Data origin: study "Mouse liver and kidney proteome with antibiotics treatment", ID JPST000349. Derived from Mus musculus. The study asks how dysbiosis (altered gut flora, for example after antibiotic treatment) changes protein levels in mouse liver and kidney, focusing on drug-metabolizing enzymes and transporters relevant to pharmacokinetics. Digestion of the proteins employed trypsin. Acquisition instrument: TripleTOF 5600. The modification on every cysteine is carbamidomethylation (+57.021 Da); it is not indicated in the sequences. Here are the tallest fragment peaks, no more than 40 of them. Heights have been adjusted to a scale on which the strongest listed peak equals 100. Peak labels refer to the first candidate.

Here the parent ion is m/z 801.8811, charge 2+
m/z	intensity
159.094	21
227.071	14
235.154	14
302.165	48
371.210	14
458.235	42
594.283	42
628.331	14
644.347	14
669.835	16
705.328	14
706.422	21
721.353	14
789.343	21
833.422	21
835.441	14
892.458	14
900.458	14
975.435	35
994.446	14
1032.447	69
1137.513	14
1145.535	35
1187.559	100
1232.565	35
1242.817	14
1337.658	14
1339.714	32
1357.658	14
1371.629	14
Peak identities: {"789.343": "y7", "1032.447": "y9 +GW", "1232.565": "y11 +SL", "371.210": "b3 +LAW", "1145.535": "b10", "159.094": "W immonium"}
Shortlist:
  LAWSLGWSEDGPER 90%
Molecular formula: C72H103N19O23
Theoretical neutral mass: 1601.7474 Da
Mass error: +0.1 ppm
Intensity explained: 26%
Cleavages seen: 4 of 13
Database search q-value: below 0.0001
Protein match: Peroxisomal acyl-coenzyme A oxidase 2 (Acox2, Q9QXD1)
Organism: Mus musculus